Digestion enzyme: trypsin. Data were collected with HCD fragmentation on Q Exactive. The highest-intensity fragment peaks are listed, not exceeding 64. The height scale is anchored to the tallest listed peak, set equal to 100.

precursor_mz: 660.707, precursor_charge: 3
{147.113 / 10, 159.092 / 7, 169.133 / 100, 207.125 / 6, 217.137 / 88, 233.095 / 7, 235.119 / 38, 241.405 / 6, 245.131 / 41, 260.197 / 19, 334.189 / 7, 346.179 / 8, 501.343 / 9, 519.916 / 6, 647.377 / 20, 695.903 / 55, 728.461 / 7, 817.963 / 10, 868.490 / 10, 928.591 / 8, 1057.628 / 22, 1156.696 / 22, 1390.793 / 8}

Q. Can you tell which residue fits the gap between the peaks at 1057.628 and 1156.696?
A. For a gap of 99.068, the match is valine (V), with residue mass 99.068.

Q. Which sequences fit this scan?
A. LMTPFPHVETVNIQLLK
Confidence in the match: confident, 99%
Close rivals: none found

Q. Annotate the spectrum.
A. 147.113 (y1), 207.125 (int. PH-CO), 217.137 (a2), 233.095 (int. MT), 235.119 (int. PH), 245.131 (b2), 260.197 (y2), 334.189 (int. PHV), 346.179 (b3), 501.343 (y4), 647.377 (y11^2), 695.903 (y12^2), 728.461 (y6), 817.963 (y14^2), 868.490 (y15^2), 928.591 (y8), 1057.628 (y9), 1156.696 (y10), 1390.793 (y12)

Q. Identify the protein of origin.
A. Tricalbin-1 (TCB1, Q12466), residues 306 to 322.

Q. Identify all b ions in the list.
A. b2 and b3.

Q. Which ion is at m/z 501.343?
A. m/z 501.343 is y4: the last 4 residues (QLLK), charge 1+.